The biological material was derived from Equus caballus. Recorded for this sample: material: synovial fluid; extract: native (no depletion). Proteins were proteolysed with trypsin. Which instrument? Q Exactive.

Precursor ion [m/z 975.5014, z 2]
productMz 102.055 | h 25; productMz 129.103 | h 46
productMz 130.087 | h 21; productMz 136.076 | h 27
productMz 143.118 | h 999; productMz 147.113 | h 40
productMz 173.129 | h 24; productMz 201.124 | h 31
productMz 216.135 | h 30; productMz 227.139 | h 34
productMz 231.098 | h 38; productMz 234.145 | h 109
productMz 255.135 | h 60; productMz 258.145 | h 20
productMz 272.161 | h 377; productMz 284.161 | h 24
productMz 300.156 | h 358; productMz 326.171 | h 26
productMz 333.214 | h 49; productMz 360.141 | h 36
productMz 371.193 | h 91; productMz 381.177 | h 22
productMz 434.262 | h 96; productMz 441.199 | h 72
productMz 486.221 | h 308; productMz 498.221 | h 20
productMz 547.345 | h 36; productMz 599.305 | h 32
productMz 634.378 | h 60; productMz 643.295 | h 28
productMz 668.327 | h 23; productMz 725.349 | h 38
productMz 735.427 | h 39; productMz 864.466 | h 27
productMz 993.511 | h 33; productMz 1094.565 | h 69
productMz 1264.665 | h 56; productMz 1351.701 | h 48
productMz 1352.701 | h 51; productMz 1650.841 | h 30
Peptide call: SLEADLSGIAEETSLTVSK
How sure: 0.85
Next best: SLEADLGSIAEETSLTVSK, probability 0.05
PTMs: none
Chemical formula: C82H140N20O34
Monoisotopic mass: 1948.9841 Da
Precursor error: +2.1 ppm
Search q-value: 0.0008
Precursor neutral mass: 1948.988 Da
Labelled peaks, assuming the first:
productMz 102.055 | h 25 | id imm E; productMz 129.103 | h 46 | id y1-H2O
productMz 130.087 | h 21 | id y1-NH3; productMz 136.076 | h 27 | id unassigned
productMz 143.118 | h 999 | id unassigned; productMz 147.113 | h 40 | id y1
productMz 173.129 | h 24 | id a2; productMz 201.124 | h 31 | id b2
productMz 216.135 | h 30 | id y2-H2O; productMz 227.139 | h 34 | id unassigned
productMz 231.098 | h 38 | id unassigned; productMz 234.145 | h 109 | id y2
productMz 255.135 | h 60 | id unassigned; productMz 258.145 | h 20 | id unassigned
productMz 272.161 | h 377 | id unassigned; productMz 284.161 | h 24 | id unassigned
productMz 300.156 | h 358 | id unassigned; productMz 326.171 | h 26 | id unassigned
productMz 333.214 | h 49 | id y3; productMz 360.141 | h 36 | id unassigned
productMz 371.193 | h 91 | id unassigned; productMz 381.177 | h 22 | id unassigned
productMz 434.262 | h 96 | id y4; productMz 441.199 | h 72 | id unassigned
productMz 486.221 | h 308 | id unassigned; productMz 498.221 | h 20 | id b5-H2O
productMz 547.345 | h 36 | id y5; productMz 599.305 | h 32 | id unassigned
productMz 634.378 | h 60 | id y6; productMz 643.295 | h 28 | id unassigned
productMz 668.327 | h 23 | id unassigned; productMz 725.349 | h 38 | id unassigned
productMz 735.427 | h 39 | id y7; productMz 864.466 | h 27 | id y8
productMz 993.511 | h 33 | id y9; productMz 1094.565 | h 69 | id unassigned
productMz 1264.665 | h 56 | id unassigned; productMz 1351.701 | h 48 | id unassigned
productMz 1352.701 | h 51 | id unassigned; productMz 1650.841 | h 30 | id unassigned